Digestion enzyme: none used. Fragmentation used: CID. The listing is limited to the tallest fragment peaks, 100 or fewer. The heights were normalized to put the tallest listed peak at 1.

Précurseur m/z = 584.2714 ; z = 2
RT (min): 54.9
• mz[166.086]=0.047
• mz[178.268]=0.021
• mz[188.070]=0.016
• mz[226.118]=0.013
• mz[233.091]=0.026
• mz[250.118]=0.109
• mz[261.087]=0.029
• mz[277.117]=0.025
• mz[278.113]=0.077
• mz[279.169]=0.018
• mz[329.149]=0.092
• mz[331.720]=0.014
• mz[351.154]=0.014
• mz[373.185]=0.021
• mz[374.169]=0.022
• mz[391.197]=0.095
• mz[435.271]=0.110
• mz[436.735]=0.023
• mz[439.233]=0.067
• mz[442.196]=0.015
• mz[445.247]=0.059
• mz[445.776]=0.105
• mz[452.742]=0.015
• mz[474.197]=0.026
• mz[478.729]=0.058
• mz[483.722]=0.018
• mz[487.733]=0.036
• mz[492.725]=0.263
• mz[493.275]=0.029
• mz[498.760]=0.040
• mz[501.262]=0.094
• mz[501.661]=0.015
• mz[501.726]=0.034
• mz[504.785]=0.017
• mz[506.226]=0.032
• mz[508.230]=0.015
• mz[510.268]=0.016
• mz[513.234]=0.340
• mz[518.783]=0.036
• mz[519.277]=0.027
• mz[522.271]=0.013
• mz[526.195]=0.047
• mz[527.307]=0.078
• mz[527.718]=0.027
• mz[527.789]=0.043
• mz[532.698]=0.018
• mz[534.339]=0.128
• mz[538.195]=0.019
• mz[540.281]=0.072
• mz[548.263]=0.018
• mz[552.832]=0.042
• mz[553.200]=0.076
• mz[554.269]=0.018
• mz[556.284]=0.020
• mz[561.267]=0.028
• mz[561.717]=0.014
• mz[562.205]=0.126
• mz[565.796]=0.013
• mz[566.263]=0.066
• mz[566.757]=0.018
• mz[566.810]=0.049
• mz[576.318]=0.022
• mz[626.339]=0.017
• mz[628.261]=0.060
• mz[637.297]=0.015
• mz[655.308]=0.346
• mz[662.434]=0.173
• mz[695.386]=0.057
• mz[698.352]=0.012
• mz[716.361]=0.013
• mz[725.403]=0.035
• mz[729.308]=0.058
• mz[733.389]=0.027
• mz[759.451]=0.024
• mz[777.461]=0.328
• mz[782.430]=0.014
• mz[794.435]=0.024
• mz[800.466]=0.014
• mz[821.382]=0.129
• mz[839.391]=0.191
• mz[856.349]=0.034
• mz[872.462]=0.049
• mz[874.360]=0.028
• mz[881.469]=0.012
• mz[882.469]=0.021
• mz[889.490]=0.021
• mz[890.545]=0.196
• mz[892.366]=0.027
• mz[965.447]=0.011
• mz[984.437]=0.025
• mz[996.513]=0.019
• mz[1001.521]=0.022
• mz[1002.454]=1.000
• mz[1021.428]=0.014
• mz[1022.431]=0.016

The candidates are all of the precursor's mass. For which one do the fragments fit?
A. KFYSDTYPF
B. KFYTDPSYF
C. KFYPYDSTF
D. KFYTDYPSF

Answer: B (KFYTDPSYF). Ion types: b and y; matched: 6 for A, 12 for B, 6 for C and 10 for D.

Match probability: 0.99
Fragment annotation: 166.086 y1, 329.149 y2, 439.233 b3, 492.725 b8-H2O++, 501.726 b8++, 513.234 y4, 522.271 b4-H2O, 540.281 b4, 628.261 y5, 637.297 b5-H2O, 655.308 b5, 729.308 y6, 821.382 b7-H2O, 839.391 b7, 874.360 y7-H2O, 892.366 y7, 984.437 b8-H2O, 1002.454 b8, 1021.428 y8-H2O, 1022.431 y8-H2O isotope
Probable second peptide in the scan: NYIDKVRFL, charge 2, m/z 584.33; its peaks: 278.113 b2, 279.169 y2, 391.197 b3, 435.271 y3, 506.226 b4, 534.339 y4, 662.434 y5, 733.389 b6, 777.461 y6, 889.490 b7, 890.545 y7